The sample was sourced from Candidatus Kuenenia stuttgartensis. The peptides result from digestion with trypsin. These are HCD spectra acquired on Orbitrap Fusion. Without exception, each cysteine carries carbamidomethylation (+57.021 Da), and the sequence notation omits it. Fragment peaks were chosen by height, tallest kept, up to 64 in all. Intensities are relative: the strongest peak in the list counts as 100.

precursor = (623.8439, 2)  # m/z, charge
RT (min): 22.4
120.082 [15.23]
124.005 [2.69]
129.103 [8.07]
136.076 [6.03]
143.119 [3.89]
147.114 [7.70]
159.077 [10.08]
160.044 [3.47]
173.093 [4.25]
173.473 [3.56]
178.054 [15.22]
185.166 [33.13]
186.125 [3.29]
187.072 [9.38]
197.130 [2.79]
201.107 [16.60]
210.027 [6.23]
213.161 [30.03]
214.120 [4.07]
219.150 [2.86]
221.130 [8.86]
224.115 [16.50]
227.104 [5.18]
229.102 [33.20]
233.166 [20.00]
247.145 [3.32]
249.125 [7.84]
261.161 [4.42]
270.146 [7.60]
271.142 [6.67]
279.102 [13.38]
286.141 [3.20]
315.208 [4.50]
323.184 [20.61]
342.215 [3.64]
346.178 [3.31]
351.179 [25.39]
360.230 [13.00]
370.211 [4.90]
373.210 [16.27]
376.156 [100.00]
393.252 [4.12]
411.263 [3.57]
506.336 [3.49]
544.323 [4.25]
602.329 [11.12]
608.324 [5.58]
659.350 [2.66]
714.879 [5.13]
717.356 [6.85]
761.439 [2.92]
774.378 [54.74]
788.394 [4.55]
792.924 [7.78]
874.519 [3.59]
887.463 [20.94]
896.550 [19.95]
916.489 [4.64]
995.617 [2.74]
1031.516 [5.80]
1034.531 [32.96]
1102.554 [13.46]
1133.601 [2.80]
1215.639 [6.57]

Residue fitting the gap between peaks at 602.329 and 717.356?
The residue mass of aspartate (D) is 115.027, which matches the gap of 115.027.

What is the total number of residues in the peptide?
Peptide length = 12 residues.

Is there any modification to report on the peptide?
Modifications to report: none.

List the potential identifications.
IVFIGDGNNVAK
How sure: very high, 99%
Alternative assignments: none found

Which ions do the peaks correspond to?
* 120.082 = F immonium
* 129.103 = y_1-H2O
* 147.114 = y_1
* 185.166 = a_2
* 213.161 = b_2
* 286.141 = IGD internal
* 342.215 = b_3-H2O
* 360.230 = b_3
* 602.329 = y_6
* 717.356 = y_7
* 774.378 = y_8
* 887.463 = y_9
* 1034.531 = y_10
* 1133.601 = y_11

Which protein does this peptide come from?
Ornithine carbamoyltransferase (argF, Q1PXA2, Kuenenia stuttgartiensis), residues 159 to 170.

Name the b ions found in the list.
b2 and b3.

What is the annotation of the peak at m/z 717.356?
That's y_7 at m/z 717.356, in other words the last 7 residues (DGNNVAK), charge 1+.

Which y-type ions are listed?
y1, y6, y7, y8, y9, y10 and y11.